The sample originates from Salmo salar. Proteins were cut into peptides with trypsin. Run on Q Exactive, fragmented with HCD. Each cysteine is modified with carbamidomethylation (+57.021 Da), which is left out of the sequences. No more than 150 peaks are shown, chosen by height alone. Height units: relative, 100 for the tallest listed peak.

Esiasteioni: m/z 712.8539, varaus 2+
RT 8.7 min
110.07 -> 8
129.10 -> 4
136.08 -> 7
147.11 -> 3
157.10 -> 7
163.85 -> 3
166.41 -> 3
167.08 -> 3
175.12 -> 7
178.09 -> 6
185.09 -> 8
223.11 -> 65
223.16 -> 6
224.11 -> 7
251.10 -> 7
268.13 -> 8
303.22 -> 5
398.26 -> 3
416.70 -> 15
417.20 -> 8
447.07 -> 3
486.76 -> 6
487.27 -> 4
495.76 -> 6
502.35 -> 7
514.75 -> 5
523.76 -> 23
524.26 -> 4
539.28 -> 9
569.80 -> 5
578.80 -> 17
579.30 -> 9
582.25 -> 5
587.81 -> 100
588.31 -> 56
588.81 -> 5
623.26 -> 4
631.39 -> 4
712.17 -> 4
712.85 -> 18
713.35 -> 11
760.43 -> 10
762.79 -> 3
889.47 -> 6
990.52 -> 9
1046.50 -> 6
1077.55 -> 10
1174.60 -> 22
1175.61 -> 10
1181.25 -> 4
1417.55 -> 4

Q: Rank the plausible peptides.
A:
1) SYPSTEEEAKRK: near certain, 99%

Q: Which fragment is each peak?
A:
mz,ion
129.10,y(1)-H2O
136.08,Y immonium
147.11,y(1)
157.10,internal PS-CO
167.08,internal PS-H2O
185.09,internal PS
223.11,a(2)
224.11,a(2) isotope
251.10,b(2)
303.22,y(2)
486.76,y(8)-H2O(2+)
495.76,y(8)(2+)
502.35,y(4)
539.28,y(9)(2+)
578.80,y(10)-H2O(2+)
579.30,y(10)-H2O(2+) isotope
587.81,y(10)(2+)
588.31,y(10)(2+) isotope
588.81,y(10)(2+) 2nd isotope
631.39,y(5)
760.43,y(6)
889.47,y(7)
990.52,y(8)
1077.55,y(9)
1174.60,y(10)
1175.61,y(10) isotope

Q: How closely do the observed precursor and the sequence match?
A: The calculated m/z is 712.8544, so the error is -0.8 ppm.

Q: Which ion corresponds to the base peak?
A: m/z 587.81 is identified as y(10)(2+), representing the last 10 residues (PSTEEEAKRK), charge 2+.

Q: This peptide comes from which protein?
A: Cystein proteinase inhibitor protein salarin (salarin, Q70SU8), residues 44 to 55.